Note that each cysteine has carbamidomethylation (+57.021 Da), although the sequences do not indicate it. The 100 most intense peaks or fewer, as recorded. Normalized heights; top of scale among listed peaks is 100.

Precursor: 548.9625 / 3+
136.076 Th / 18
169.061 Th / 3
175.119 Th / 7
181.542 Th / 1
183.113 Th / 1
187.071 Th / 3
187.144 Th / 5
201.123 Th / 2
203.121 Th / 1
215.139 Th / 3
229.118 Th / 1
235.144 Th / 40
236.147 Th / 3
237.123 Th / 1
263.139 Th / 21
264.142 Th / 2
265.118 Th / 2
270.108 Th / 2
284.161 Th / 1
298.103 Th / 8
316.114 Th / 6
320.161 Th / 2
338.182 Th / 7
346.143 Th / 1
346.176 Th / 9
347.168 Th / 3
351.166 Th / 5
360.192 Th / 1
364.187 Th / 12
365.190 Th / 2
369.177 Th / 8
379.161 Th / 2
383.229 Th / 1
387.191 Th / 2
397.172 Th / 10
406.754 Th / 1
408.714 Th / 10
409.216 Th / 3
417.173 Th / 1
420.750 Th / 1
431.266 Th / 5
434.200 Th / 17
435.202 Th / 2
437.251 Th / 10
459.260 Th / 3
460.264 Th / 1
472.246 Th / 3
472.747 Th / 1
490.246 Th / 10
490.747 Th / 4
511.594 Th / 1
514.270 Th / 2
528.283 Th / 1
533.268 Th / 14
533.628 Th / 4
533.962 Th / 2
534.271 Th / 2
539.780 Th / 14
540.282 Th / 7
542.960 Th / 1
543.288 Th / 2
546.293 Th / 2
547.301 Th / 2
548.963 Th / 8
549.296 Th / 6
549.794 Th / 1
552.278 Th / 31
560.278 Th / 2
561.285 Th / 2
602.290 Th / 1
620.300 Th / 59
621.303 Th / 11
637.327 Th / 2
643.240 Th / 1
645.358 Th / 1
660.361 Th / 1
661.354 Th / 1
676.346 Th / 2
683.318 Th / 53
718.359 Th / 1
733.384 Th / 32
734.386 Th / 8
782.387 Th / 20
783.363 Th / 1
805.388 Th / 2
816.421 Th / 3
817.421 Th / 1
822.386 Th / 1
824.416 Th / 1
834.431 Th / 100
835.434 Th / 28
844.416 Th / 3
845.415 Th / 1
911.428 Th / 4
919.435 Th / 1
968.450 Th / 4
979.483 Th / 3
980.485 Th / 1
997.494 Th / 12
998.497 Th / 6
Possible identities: none found
Measured neutral mass: 1643.866 Da

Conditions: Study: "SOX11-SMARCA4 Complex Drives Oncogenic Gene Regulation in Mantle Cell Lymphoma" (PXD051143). Sample organism: Homo sapiens. Sample details: strain: JVM2; material: nuclear protein extract; genotype: BioID2 only (control); treatment: doxycycline 0.1 ug/mL and biotin 50 uM; time: 24 h; extract: streptavidin pull-down of biotinylated proteins. Enzyme used for proteolysis: trypsin. Recorded with HCD fragmentation (instrument: Orbitrap Fusion Lumos).